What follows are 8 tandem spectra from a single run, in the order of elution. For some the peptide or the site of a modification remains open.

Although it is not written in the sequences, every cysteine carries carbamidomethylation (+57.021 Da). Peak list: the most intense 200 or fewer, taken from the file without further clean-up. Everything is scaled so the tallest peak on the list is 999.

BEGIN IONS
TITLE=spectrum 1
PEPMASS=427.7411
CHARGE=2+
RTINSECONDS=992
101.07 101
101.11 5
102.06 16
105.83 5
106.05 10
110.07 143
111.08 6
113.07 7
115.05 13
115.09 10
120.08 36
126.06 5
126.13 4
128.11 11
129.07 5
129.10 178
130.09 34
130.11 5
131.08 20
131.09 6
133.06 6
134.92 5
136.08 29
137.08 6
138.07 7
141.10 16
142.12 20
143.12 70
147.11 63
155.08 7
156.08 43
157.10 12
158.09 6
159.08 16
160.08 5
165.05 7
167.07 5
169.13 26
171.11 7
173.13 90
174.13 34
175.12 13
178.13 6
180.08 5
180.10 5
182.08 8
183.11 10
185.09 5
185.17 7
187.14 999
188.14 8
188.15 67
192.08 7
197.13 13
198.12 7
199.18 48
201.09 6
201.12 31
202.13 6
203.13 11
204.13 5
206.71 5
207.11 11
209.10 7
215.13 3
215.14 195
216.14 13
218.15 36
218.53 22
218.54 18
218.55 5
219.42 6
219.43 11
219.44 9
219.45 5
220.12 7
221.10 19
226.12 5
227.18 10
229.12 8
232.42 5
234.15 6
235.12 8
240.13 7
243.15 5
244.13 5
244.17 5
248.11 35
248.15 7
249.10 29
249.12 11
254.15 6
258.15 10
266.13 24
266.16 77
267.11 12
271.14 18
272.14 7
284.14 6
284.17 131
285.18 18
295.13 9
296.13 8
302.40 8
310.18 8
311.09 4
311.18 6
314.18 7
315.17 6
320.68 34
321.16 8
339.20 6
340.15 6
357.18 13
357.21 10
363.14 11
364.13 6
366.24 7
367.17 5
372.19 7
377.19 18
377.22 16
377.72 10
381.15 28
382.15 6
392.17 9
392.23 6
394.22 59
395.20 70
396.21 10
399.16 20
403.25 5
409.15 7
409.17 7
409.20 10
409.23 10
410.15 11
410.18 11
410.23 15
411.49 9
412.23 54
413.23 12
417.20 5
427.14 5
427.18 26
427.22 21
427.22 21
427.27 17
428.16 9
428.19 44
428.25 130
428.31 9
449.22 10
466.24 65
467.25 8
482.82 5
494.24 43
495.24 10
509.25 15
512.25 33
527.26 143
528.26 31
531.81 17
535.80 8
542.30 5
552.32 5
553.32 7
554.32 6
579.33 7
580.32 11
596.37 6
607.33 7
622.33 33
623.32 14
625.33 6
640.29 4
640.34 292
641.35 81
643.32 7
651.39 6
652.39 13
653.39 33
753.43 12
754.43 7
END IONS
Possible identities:
#1 TLIDQHK (confidence 95%)
Assigned peaks: 101.07 Q immonium, 101.11 K immonium, 110.07 H immonium, 111.08 H immonium M+1, 129.10 y1-H2O, 130.09 y1-NH3, 130.11 y1-H2O M+1, 131.09 y1-NH3 M+1, 147.11 y1, 187.14 a2, 188.15 a2 M+1, 197.13 b2-H2O, 199.18 internal LI-CO, 201.12 internal ID-CO, 202.13 internal ID-CO M+1, 215.14 b2, 216.14 b2 M+1, 227.18 internal LI, 229.12 internal ID, 266.13 internal QH, 266.16 y2-H2O, 284.17 y2, 285.18 y2 M+1, 320.68 y5++, 357.18 internal IDQ, 377.22 y6++, 377.72 y6++ M+1, 381.15 internal DQH, 382.15 internal DQH M+1, 394.22 y3-H2O, 395.20 y3-NH3, 396.21 y3-NH3 M+1, 412.23 y3, 413.23 y3 M+1, 494.24 internal IDQH, 495.24 internal IDQH M+1, 509.25 y4-H2O, 527.26 y4, 528.26 y4 M+1, 622.33 y5-H2O, 623.32 y5-NH3, 640.34 y5, 641.35 y5 M+1, 753.43 y6, 754.43 y6 M+1

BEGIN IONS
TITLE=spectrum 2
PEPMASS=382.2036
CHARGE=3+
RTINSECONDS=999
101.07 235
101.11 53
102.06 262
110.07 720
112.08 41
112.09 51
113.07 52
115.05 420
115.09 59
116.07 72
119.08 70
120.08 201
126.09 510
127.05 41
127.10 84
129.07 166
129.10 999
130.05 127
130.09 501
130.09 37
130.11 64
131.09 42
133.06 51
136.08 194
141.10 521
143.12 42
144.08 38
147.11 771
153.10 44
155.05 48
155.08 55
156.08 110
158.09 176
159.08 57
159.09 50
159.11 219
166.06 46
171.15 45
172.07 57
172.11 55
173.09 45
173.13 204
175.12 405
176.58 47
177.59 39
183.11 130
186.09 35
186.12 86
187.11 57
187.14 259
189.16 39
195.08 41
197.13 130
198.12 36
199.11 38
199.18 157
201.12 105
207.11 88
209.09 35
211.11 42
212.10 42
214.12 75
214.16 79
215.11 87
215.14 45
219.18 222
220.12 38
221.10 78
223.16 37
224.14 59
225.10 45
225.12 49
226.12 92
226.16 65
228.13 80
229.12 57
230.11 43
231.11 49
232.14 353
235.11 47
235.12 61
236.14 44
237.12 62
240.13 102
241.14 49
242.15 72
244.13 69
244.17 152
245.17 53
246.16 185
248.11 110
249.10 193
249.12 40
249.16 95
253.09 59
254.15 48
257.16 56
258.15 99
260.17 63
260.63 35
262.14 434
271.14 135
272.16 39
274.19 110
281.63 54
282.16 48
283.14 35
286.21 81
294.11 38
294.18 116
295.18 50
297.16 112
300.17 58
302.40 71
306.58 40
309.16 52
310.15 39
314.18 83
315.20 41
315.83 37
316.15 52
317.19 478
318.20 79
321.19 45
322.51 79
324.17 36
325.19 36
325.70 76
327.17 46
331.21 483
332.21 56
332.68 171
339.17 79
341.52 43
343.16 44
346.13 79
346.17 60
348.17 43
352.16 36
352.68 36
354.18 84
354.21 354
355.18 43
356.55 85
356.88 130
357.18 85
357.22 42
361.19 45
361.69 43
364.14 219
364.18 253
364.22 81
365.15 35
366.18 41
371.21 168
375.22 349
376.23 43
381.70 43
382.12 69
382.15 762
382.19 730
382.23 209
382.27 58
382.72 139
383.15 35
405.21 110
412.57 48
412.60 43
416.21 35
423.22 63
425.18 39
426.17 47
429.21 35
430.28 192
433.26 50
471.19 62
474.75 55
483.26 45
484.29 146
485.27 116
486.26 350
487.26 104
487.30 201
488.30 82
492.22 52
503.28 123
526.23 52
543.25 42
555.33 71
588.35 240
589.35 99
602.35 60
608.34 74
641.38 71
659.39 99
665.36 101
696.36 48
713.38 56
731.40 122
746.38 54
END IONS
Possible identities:
#1 NGK(gg)EVQLDK (confidence 99%)
Assigned peaks: 101.07 Q immonium, 101.11 K immonium, 102.06 E immonium, 129.10 y1-H2O, 130.09 y1-NH3, 131.09 y1-NH3 M+1, 147.11 y1, 155.05 b2-NH3, 172.07 b2, 244.13 y2-H2O, 262.14 y2, 375.22 y3, 376.23 y3 M+1, 485.27 y4-H2O, 486.26 y4-NH3, 487.26 y4-NH3 M+1, 503.28 y4, 526.23 b4-NH3, 543.25 b4, 602.35 y5, 713.38 y6-H2O, 731.40 y6

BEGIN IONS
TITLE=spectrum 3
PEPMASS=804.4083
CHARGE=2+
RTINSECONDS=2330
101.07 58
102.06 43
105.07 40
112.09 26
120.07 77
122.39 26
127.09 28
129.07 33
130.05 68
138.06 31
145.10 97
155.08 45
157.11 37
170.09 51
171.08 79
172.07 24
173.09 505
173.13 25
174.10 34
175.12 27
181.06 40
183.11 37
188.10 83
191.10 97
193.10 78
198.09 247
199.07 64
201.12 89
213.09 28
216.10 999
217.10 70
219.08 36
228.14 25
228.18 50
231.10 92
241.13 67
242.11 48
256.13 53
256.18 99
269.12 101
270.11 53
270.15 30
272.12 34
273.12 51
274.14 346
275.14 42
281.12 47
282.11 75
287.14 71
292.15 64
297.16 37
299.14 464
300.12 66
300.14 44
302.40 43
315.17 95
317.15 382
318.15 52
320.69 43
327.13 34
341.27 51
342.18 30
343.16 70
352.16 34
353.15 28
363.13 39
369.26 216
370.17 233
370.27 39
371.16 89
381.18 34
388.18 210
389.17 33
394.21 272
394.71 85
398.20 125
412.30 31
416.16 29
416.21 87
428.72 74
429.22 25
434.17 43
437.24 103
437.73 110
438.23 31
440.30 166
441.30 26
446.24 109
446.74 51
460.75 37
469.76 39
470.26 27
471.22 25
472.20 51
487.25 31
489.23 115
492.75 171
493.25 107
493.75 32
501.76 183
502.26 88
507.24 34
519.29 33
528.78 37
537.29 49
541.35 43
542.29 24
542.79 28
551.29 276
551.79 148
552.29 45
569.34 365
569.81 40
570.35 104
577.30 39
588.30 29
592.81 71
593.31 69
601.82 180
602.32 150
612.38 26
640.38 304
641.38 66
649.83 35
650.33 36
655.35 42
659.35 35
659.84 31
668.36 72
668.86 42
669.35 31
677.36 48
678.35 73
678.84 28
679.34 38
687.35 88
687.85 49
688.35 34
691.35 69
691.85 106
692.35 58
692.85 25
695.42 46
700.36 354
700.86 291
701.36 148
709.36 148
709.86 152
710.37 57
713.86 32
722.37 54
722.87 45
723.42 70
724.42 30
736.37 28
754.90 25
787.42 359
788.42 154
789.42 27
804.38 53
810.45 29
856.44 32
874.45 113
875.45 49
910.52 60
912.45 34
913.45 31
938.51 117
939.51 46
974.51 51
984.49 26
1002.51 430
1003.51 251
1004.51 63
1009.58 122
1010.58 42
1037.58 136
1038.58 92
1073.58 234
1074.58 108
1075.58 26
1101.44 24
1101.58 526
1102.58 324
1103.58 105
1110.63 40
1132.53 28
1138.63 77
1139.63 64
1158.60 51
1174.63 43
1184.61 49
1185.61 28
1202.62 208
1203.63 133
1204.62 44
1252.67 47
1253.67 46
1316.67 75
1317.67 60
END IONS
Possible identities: unknown

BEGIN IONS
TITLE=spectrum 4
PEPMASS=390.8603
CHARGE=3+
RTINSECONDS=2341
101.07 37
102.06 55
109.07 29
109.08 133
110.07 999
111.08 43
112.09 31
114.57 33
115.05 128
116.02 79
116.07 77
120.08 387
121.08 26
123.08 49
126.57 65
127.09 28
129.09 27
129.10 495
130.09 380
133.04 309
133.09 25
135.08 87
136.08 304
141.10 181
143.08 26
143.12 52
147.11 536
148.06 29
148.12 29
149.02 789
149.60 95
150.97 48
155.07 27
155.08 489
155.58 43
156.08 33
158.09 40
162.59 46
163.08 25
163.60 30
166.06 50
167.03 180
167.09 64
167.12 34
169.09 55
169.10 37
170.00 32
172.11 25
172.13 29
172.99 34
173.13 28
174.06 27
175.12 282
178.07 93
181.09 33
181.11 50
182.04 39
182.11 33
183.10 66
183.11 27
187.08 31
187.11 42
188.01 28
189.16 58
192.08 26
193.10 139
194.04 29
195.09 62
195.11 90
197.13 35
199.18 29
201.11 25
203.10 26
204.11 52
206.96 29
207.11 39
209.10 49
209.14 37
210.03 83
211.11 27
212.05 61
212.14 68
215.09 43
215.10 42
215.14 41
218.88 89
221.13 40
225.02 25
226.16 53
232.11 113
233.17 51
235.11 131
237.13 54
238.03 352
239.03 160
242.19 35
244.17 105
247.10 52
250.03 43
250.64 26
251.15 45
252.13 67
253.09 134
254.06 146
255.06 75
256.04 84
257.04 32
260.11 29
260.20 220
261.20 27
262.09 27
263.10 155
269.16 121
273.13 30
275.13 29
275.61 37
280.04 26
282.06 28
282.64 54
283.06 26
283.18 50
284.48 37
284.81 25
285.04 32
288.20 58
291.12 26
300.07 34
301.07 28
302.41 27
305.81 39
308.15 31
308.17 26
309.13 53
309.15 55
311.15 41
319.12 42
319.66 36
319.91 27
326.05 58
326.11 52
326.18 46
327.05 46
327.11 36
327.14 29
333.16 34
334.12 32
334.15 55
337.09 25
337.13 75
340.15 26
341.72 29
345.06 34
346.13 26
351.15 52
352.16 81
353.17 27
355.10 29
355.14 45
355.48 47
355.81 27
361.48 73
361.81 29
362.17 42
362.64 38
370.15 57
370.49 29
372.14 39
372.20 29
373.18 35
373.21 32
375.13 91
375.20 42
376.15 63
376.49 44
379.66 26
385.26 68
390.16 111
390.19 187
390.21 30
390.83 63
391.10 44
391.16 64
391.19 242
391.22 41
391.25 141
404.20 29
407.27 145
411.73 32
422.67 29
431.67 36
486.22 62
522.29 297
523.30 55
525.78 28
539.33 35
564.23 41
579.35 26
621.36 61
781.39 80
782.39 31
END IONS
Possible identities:
#1 K(gg)M(ox)CVDFLK (confidence 95%)
Assigned peaks: 120.08 F immonium, 121.08 F immonium M+1, 129.10 y1-H2O, 130.09 y1-NH3, 133.04 C(cam) immonium, 147.11 y1, 148.12 y1 M+1, 187.08 b2-NH3++, 242.19 y2-H2O, 260.20 y2, 261.20 y2 M+1, 275.61 b3++, 326.18 b2-CH4SO, 407.27 y3, 486.22 b3-CH4SO, 522.29 y4, 523.30 y4 M+1, 621.36 y5, 781.39 y6, 782.39 y6 M+1

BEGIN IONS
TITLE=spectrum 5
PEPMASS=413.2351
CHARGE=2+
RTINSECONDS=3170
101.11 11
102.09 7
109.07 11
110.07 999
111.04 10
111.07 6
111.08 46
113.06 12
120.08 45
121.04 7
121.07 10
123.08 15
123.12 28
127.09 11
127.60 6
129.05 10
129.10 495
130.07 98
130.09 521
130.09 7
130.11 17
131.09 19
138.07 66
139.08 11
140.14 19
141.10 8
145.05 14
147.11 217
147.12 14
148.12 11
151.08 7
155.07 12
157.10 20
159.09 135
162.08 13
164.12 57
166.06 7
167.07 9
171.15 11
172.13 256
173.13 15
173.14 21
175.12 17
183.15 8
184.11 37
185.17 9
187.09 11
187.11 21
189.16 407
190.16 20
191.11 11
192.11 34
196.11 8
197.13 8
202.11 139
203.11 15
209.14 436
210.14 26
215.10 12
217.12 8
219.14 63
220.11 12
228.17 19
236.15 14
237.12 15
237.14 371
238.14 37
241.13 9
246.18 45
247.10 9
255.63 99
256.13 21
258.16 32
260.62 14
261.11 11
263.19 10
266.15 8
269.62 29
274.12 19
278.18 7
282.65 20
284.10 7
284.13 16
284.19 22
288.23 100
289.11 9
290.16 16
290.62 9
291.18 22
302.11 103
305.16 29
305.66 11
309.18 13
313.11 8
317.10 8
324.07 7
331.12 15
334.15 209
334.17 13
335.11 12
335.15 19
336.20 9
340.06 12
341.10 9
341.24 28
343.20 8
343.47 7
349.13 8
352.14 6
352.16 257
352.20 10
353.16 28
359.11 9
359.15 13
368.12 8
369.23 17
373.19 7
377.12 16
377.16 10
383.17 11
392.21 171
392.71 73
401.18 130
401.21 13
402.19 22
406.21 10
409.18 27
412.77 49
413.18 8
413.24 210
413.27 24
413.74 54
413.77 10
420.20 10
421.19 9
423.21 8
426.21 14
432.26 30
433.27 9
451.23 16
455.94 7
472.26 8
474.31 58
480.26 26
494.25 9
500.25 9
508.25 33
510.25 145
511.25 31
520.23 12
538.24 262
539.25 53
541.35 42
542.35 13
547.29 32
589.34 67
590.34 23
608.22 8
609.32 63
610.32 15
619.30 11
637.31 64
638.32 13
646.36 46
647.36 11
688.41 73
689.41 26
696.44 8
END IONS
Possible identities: none found

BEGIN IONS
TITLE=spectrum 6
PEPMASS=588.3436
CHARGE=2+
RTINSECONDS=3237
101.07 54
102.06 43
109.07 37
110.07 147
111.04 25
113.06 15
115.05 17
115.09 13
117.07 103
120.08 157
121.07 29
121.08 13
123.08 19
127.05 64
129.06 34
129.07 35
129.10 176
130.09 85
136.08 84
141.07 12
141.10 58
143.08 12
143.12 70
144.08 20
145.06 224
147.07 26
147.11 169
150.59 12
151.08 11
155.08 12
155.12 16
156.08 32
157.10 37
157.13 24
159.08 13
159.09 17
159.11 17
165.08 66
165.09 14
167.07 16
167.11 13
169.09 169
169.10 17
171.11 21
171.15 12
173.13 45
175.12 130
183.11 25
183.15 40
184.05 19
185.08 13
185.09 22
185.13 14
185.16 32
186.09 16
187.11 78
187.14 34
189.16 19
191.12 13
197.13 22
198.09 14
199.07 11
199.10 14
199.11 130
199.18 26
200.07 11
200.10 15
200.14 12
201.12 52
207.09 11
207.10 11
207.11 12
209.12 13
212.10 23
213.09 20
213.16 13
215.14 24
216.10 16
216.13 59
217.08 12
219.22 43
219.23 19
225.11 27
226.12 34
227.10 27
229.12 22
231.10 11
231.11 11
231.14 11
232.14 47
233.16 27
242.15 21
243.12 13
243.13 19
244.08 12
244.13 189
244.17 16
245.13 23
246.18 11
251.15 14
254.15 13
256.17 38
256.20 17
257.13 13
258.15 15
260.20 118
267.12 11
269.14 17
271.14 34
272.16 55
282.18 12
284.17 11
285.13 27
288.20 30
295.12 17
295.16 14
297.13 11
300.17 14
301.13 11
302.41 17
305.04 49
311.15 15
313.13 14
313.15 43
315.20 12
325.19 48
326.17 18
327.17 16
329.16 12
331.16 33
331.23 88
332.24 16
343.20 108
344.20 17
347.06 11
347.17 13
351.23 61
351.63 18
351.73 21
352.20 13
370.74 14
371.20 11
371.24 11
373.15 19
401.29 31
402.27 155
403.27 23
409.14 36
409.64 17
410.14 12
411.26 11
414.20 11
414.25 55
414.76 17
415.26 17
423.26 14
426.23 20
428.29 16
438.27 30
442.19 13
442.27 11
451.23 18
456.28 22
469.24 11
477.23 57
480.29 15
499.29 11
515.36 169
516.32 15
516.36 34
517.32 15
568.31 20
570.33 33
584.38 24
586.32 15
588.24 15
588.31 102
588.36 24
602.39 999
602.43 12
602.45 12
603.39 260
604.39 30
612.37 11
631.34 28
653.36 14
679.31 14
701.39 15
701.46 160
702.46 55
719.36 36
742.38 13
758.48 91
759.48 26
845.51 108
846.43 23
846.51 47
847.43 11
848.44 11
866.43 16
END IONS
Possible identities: unidentified

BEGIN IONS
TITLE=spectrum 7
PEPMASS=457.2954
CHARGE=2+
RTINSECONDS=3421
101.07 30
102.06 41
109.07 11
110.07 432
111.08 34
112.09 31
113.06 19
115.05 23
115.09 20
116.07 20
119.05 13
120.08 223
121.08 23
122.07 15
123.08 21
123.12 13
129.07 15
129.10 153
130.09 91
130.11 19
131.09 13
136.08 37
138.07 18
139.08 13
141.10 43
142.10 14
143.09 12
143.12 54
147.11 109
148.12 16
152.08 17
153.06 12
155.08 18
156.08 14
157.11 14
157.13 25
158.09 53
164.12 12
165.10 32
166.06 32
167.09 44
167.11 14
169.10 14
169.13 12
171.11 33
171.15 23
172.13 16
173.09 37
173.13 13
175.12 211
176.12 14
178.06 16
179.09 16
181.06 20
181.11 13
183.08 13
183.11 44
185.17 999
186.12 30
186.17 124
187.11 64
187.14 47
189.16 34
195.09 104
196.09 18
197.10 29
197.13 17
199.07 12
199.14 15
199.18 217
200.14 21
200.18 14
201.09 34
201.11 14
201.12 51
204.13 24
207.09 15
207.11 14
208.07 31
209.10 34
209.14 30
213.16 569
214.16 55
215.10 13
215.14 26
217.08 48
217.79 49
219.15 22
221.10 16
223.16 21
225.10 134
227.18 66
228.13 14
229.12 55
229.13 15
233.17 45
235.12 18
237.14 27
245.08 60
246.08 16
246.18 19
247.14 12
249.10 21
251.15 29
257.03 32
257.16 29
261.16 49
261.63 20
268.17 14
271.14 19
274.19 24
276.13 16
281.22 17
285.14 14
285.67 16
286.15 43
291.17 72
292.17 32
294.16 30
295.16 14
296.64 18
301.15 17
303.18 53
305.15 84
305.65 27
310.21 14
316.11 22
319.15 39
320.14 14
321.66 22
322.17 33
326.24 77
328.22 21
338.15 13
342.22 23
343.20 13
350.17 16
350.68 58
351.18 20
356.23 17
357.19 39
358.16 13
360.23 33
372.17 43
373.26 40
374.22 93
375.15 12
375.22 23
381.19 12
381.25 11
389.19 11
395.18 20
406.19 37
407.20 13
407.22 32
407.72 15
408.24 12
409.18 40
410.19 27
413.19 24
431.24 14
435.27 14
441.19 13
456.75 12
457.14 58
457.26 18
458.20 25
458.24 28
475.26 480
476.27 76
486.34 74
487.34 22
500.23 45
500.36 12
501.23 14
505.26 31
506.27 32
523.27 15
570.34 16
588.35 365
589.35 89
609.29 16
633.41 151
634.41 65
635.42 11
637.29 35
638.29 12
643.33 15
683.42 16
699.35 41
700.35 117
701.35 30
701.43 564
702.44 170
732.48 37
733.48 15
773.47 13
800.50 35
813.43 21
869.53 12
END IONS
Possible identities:
#1 LVIITAGAR (confidence 98%)
Assigned peaks: 101.07 internal AG-CO, 112.09 R-NH3 immonium, 129.07 internal AG, 155.08 internal TA-H2O, 157.11 y1-H2O, 158.09 y1-NH3, 173.09 internal TA, 175.12 y1, 176.12 y1 M+1, 185.17 a2, 186.17 a2 M+1, 187.14 internal IT-CO, 197.13 internal IT-H2O, 199.18 internal II-CO, 200.18 internal II-CO M+1, 213.16 b2, 214.16 b2 M+1, 215.14 internal IT, 227.18 internal II, 229.13 y2-NH3, 285.67 y6-H2O++, 286.15 y3-NH3, 301.15 internal TAGA, 303.18 y3, 310.21 internal IIT-H2O, 326.24 b3, 328.22 internal IIT, 342.22 y7-H2O++, 343.20 internal ITAG, 357.19 y4-NH3, 374.22 y4, 375.22 y4 M+1, 475.26 y5, 476.27 y5 M+1, 570.34 y6-H2O, 588.35 y6, 589.35 y6 M+1, 683.42 y7-H2O, 701.43 y7, 702.44 y7 M+1, 800.50 y8

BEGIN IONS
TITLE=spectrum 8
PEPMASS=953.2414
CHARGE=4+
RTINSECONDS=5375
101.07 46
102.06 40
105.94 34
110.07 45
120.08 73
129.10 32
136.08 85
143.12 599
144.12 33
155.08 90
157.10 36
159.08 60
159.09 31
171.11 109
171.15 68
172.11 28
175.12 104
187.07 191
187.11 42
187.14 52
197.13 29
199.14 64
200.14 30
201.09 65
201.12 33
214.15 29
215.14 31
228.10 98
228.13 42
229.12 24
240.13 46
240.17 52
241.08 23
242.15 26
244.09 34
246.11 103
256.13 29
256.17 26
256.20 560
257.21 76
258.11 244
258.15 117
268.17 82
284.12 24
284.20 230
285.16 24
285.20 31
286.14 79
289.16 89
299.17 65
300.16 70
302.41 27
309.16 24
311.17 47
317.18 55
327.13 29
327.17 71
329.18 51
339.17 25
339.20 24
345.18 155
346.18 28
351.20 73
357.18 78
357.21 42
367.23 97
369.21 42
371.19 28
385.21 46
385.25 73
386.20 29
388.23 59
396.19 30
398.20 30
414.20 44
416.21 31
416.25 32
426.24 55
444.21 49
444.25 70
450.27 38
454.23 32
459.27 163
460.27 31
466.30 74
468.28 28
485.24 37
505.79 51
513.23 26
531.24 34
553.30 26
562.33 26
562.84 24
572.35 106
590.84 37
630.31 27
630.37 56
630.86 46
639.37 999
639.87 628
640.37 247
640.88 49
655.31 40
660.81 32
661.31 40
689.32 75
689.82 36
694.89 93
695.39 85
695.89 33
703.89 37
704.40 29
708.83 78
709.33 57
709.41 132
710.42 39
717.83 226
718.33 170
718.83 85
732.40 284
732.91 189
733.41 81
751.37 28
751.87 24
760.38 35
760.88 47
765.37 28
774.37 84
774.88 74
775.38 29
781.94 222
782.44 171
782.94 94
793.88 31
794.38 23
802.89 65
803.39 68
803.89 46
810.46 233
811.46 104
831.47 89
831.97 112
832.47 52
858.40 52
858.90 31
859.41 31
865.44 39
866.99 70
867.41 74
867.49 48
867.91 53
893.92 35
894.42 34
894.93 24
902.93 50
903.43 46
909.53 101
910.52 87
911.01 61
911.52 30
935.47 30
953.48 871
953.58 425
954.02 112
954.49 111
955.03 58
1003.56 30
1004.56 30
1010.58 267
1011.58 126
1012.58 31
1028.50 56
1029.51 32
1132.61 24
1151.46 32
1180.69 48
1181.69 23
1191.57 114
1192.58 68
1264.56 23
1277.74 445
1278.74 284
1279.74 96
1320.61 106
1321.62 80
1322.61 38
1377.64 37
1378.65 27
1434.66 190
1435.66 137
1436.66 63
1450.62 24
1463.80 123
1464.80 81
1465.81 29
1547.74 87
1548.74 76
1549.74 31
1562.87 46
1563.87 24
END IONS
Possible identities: no confident match

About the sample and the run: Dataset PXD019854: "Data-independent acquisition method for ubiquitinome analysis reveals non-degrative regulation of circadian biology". Sample origin: Homo sapiens. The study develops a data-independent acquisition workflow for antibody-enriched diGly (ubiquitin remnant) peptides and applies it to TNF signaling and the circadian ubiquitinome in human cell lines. Recorded for this sample: strain: U2OS; material: cells; treatment: MG132 (proteasome inhibitor); dose: 10 µM; time: 4 h; medium: DMEM with 10% fetal bovine serum; extract: diGly (K-ε-GG) antibody enrichment; fraction: pool P2. Digestion protease: trypsin. These are HCD spectra acquired on Q Exactive.